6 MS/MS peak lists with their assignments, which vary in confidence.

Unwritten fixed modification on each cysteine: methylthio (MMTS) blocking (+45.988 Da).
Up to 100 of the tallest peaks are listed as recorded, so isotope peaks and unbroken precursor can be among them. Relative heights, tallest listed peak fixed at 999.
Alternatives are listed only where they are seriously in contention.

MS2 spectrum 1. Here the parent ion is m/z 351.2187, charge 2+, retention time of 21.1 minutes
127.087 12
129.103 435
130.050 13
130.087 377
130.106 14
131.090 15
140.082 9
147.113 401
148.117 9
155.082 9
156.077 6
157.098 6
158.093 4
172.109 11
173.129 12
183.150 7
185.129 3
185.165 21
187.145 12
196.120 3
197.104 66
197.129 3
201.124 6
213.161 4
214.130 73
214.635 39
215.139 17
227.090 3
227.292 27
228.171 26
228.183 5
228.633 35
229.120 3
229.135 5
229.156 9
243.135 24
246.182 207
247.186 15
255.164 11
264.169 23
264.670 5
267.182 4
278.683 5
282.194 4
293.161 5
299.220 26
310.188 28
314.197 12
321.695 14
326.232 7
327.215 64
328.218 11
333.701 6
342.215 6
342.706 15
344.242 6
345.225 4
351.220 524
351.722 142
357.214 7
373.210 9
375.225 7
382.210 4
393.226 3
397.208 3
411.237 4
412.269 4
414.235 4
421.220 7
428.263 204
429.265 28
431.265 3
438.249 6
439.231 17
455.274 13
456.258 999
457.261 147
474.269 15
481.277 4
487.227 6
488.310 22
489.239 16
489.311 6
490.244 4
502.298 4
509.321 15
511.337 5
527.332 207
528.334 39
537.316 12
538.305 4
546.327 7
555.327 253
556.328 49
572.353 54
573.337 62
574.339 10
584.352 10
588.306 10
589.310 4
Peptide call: KAANAVK
Match probability: 70%
Observed mass: 700.423 Da
Fragment matches: y1 147.113, y2 246.182, y4 431.265, y5 502.298, y6 573.337, b5 456.258, b5^2 228.633, b6 555.327, y1-H2O 129.103, y1-NH3 130.087, y2-H2O 228.171, y2-NH3 229.156, y4-NH3 414.235, b5-H2O 438.249, b5-NH3 439.231, b6-H2O 537.316, b6-NH3 538.305, a5 428.263, a6 527.332, p-H2O^2 342.215, p-NH3^2 342.706, p^2 351.220, y1-H2O 13C 130.106, y1-NH3 13C 131.090, y1 13C 148.117, b5^2 13C 229.135, y2 13C 247.186, p^2 13C 351.722, a5 13C 429.265, b5 13C 457.261, a6 13C 528.334, b6 13C 556.328, y6 13C 574.339

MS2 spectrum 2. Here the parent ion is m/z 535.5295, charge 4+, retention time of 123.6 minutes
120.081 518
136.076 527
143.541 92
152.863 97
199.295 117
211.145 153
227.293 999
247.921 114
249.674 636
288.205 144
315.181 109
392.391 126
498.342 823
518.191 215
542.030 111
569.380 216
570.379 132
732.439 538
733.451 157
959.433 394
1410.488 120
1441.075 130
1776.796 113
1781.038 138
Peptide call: VPIICTGNDFSTLYAPLIR
Match probability: 90%
Modified residues: only the fixed ones | Precursor mass error: -0.7 ppm | Backbone bonds with an ion: 5 of 18 | Observed mass: 2138.089 Da | Residues whose order the peaks leave open: V1-D9, F10-L13, P16-L17, I18-R19
Fragment matches: y2 288.205, y4 498.342, y4^2 249.674, y5 569.380, y6 732.439, b9 959.433, int(PI) 211.145, imm(F) 120.081, imm(Y) 136.076, y5 13C 570.379

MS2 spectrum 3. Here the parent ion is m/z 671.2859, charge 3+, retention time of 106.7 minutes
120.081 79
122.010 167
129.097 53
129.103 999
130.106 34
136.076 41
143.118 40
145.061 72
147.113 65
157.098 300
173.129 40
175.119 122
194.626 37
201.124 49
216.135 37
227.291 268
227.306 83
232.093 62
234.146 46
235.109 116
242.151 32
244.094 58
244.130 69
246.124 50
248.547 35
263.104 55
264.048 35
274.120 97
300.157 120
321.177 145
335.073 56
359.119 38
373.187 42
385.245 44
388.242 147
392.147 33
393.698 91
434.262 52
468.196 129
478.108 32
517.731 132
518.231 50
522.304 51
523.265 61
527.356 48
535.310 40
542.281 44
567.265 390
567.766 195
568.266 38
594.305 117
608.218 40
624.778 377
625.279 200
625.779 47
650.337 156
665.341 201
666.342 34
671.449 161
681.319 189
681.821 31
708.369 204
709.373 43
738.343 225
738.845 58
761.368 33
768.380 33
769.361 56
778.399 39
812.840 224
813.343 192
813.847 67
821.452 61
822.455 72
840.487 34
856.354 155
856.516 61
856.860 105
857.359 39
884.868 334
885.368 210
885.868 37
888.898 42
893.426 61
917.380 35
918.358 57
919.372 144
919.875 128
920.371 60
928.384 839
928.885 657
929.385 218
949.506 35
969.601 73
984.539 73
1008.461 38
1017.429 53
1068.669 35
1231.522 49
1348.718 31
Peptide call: GVSGSCNIDVVCPEGDGRR
Match probability: 99%
Modified residues: only the fixed ones | Precursor mass error: -1.1 ppm | Backbone bonds with an ion: 13 of 18 | Observed mass: 2010.836 Da | Residues whose order the peaks leave open: G1-V2, P13-D16, G17-R18
Fragment matches: y1 175.119, y3 388.242, y3^2 194.626, y7^2 393.698, y8^2 468.196, y9^2 517.731, y10^2 567.265, y11^2 624.778, y12^2 681.319, y13^2 738.343, y14^2 812.840, y15^2 856.354, y16^2 884.868, y17^2 928.384, b2 157.098, b3 244.130, b18^2 919.372, y5-H2O 542.281, y7-H2O 768.380, y7-NH3 769.361, y8-H2O 917.380, y8-NH3 918.358, y9-NH3 1017.429, y11-NH3 1231.522, a2 129.103, a3 216.135, int(SG) 145.061, int(SGS) 232.093, int(CN) 264.048, int(EGDG) 359.119, a2 13C 130.106, y9^2 13C 518.231, y10^2 13C 567.766, y10^2 13C2 568.266, y11^2 13C 625.279, y11^2 13C2 625.779, y12^2 13C 681.821, y13^2 13C 738.845, y14^2 13C 813.343, y14^2 13C2 813.847, y15^2 13C 856.860, y15^2 13C2 857.359, y16^2 13C 885.368, y16^2 13C2 885.868, b18^2 13C 919.875, b18^2 13C2 920.371, y17^2 13C 928.885, y17^2 13C2 929.385

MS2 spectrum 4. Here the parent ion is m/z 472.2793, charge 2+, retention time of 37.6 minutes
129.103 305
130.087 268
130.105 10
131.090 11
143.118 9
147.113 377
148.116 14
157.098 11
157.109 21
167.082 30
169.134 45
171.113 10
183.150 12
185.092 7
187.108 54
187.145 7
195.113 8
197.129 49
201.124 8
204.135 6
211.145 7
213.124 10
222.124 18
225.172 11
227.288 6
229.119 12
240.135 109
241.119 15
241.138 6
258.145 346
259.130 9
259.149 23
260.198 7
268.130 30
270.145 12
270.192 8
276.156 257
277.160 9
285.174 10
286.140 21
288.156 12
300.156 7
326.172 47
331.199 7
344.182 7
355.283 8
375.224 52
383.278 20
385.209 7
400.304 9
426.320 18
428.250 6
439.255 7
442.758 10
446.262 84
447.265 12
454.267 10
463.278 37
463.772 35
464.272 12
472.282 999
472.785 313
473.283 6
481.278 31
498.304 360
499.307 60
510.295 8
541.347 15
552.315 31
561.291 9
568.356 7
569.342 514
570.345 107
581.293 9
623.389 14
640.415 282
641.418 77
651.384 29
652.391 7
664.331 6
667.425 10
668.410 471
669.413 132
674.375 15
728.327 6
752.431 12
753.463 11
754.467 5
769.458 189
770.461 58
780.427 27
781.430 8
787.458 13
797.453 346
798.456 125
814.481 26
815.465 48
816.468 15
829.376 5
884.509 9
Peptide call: RILDAVEK
Match probability: 90%
Modified residues: none | Precursor mass error: -6.1 ppm | Backbone bonds with an ion: 7 of 7 | Observed mass: 942.544 Da | Residues whose order the peaks leave open: none
Fragment matches: y1 147.113, y2 276.156, y3 375.224, y4 446.262, y5 561.291, y6 674.375, y7 787.458, b2 270.192, b3 383.278, b4 498.304, b5 569.342, b5^2 285.174, b6 668.410, b7 797.453, y1-H2O 129.103, y1-NH3 130.087, y2-H2O 258.145, y2-NH3 259.130, y4-H2O 428.250, b4-NH3 481.278, b5-NH3 552.315, b6-NH3 651.384, b7-NH3 780.427, a3 355.283, a5 541.347, a6 640.415, a7 769.458, p-H2O^2 463.278, p-NH3^2 463.772, p^2 472.282, int(AV-CO) 143.118, int(AV) 171.113, int(LD-CO) 201.124, int(LD) 229.119, int(DAV) 286.140, int(LDA) 300.156, y1-H2O 13C 130.105, y1-NH3 13C 131.090, y1 13C 148.116, y2-H2O 13C 259.149, y2 13C 277.160, y4 13C 447.265, p-NH3^2 13C 464.272, p^2 13C 472.785, p^2 13C2 473.283, b4 13C 499.307, b5 13C 570.345, a6 13C 641.418, b6-NH3 13C 652.391, b6 13C 669.413, a7 13C 770.461, b7-NH3 13C 781.430, b7 13C 798.456

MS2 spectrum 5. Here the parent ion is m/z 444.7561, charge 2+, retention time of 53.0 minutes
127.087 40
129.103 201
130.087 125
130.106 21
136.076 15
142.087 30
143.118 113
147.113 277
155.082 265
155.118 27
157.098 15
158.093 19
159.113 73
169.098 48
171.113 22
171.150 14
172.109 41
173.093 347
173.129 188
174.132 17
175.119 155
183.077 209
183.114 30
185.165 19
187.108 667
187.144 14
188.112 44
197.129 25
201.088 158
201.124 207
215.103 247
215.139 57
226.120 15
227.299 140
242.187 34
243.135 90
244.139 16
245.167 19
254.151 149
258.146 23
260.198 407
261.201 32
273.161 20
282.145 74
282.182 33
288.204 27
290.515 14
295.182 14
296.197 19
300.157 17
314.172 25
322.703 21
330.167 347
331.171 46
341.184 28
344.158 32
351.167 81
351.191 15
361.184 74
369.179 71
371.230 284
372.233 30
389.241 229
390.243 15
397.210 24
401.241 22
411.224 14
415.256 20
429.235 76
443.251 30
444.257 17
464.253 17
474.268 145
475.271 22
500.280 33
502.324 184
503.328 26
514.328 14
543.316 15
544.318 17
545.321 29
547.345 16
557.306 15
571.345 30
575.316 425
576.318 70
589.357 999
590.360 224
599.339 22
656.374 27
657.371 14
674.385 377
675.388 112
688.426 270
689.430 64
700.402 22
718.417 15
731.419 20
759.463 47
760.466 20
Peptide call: EAVSIEIK
Match probability: 99%
Modified residues: none | Precursor mass error: +1.4 ppm | Backbone bonds with an ion: 7 of 7 | Observed mass: 887.498 Da | Residues whose order the peaks leave open: none
Fragment matches: y1 147.113, y2 260.198, y3 389.241, y4 502.324, y5 589.357, y5^2 295.182, y6 688.426, y7 759.463, b2 201.088, b3 300.157, y1-H2O 129.103, y1-NH3 130.087, y2-H2O 242.187, y3-H2O 371.230, y5-H2O 571.345, b2-H2O 183.077, b3-H2O 282.145, b4-H2O 369.179, a2 173.093, int(AV-CO) 143.118, int(VS-CO) 159.113, int(VS-H2O) 169.098, int(AV) 171.113, int(SI-CO) 173.129, int(SI-H2O) 183.114, int(VS) 187.108, int(SI) 201.124, int(IE-CO) 215.139, int(IE) 243.135, int(AVS) 258.146, int(SIE) 330.167, int(VSIE) 429.235, int(SIEI) 443.251, y1-H2O 13C 130.106, int(SI-CO) 13C 174.132, int(VS) 13C 188.112, int(IE) 13C 244.139, y2 13C 261.201, int(SIE) 13C 331.171, y3-H2O 13C 372.233, y3 13C 390.243, int(SIEI) 13C 444.257, y4 13C 503.328, y5 13C 590.360, y6 13C 689.430, y7 13C 760.466

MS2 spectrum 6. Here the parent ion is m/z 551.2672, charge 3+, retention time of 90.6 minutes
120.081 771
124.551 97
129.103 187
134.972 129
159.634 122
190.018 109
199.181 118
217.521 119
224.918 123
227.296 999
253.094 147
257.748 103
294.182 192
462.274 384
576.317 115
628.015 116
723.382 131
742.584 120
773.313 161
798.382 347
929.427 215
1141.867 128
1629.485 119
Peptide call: LLDHFDGMFNPAFK
Match probability: 90%
Modified residues: none | Precursor mass error: -4.0 ppm | Backbone bonds with an ion: 5 of 13 | Observed mass: 1650.780 Da | Residues whose order the peaks leave open: L1-G7, P11-A12, F13-K14
Fragment matches: y2 294.182, y4 462.274, y5 576.317, y6 723.382, b7 798.382, b8 929.427, y1-H2O 129.103, a2 199.181, int(DH) 253.094, imm(F) 120.081

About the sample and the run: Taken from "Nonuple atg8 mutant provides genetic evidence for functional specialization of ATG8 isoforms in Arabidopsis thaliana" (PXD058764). Sample: Arabidopsis thaliana. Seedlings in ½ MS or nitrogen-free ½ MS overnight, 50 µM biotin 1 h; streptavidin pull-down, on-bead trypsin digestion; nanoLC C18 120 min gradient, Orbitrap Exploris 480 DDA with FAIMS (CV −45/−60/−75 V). Conditions of this sample: strain: Col-0; material: seedlings, 7-day-old; extract: streptavidin pull-down of biotinylated proteins, on-bead trypsin digest. Enzymatic digestion was performed using trypsin. The instrument in this experiment was Orbitrap Exploris 480; ions were fragmented by HCD.